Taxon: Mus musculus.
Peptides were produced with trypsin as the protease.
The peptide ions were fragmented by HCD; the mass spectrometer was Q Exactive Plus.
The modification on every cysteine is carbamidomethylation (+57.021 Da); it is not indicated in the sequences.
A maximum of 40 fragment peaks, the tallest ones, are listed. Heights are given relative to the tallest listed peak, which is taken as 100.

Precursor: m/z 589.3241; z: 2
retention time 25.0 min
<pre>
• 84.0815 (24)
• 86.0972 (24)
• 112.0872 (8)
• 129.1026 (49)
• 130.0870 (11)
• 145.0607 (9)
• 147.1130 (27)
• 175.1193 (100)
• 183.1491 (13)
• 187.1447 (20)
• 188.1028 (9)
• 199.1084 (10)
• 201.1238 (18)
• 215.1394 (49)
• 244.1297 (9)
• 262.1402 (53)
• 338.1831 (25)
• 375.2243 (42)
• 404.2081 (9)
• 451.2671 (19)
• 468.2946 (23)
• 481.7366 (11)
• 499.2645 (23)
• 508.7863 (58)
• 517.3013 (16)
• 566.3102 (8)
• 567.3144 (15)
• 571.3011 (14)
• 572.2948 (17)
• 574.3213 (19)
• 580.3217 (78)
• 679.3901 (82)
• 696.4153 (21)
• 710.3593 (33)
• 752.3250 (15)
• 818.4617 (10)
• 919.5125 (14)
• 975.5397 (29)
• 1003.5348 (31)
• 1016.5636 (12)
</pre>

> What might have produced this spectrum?
GSPTRPNPPVR
Match confidence: almost certain
Alternatives: none

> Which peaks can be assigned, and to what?
- 112.09: immonium R-NH3
- 145.06: b_2
- 175.12: y_1
- 199.11: internal PT
- 404.21: b_8(2+)
- 451.27: y_4-NH3
- 468.29: y_4
- 499.26: b_5
- 508.79: y_9-NH3(2+)
- 517.30: y_9(2+)
- 566.31: internal PTRPN
- 580.32: p-H2O(2+)
- 679.39: y_6
- 710.36: b_7
- 818.46: y_7-NH3
- 919.51: y_8-NH3
- 975.54: a_10
- 1003.53: b_10
- 1016.56: y_9-NH3

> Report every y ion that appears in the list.
y1, y4, y6 and y9.

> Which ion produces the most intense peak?
m/z 175.1193 is assigned as y_1, that is, the last residue (R), charge 1+.

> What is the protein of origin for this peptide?
Dihydropyrimidinase-related protein 3 (Dpysl3, Q62188), residues 521 to 531.

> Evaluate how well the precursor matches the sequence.
Against the calculated m/z of 589.3255, the error is -2.3 ppm.